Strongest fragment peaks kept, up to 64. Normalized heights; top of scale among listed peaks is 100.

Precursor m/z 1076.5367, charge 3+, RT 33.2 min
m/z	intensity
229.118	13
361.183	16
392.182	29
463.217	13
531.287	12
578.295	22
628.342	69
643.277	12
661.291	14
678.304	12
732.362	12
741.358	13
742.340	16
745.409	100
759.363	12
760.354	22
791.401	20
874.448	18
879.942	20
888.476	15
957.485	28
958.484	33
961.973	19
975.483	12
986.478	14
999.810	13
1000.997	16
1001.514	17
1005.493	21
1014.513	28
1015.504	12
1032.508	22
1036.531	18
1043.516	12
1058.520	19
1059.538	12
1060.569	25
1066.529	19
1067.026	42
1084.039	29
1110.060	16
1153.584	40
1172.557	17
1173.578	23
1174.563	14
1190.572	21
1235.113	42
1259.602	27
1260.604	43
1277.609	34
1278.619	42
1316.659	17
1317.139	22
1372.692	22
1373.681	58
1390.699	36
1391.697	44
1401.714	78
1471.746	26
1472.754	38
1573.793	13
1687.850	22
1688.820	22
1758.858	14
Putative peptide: VLGPNNYYSFASQQQKPEDTTIPSTELAK selected as M+1
Reliability: high
Modifications: none
Elemental formula: C143H220N36O49
Monoisotopic mass: 3225.5830 Da
Share of listed intensity explained: 32%
Cleavages seen: 13 of 28
Taxon: Homo sapiens
Residues the ladder does not order: V1-G3, P4-N5, Q13-K16, E18-D19, T20-I22, P23-K29
Interpreted peaks: b6-NH3 (578.295), b7-NH3 (741.358), y7 (745.409), y17++ (957.485), b17++ (961.973), y26+++ (986.478), y18++ (1000.997), y19++ (1036.531), y10 (1060.569), y20++ (1110.060), y21++ (1153.584), y22++ (1235.113), y23++ (1316.659), y24++ (1373.681), y13 (1401.714)

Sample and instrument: The specimen is from Homo sapiens. Sample details: run type: fraction series; strain: Hep3B; material: cells; health: hepatocellular carcinoma; method: Q Exactive, data-dependent LC-MS/MS; fraction: fraction 8. Peptide fragmentation: HCD.